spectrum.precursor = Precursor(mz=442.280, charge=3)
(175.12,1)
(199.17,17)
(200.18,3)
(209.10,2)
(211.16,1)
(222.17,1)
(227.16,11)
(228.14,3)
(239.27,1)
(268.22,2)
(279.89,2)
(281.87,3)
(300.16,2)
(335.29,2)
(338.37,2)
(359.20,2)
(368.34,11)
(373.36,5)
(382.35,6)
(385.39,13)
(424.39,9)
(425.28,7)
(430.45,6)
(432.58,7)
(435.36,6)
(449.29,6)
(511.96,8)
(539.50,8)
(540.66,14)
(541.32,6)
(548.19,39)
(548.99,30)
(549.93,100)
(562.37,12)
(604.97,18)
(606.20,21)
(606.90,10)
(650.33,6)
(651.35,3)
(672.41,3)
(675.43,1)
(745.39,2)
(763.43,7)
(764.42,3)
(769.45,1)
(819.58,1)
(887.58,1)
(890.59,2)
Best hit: LIAHAGSLLNLAK[Label:2H(4)] 99%
Elemental formula: C60H101[2H]4N17O16
Monoisotopic mass: 1323.8176 Da
Matched intensity: 48%
Cleavages seen: 8 of 12
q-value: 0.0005
Neutral mass: 1323.818 Da
Order not fixed by the main ion series: A3-H4, A5-S7, A12-K13
Fragment ions: a_2 199.17 | y_2 222.17 | b_2 227.16 | y_5²⁺ 281.87 | y_3 335.29 | y_6²⁺ 338.37 | b_4 435.36 | y_4 449.29 | y_11²⁺ 549.93 | y_5 562.37 | y_12²⁺ 606.20 | b_7 650.33 | b_7 M+1 651.35 | y_6 675.43 | b_8 763.43 | b_8 M+1 764.42 | y_9 890.59

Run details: The material is from Homo sapiens. Recorded for this sample: strain: 293T; material: cell lysate; extract: streptavidin affinity purification. Protease: trypsin. Data acquired on LTQ Orbitrap Velos. Fragment masses are of low resolution, good to about 0.5 m/z.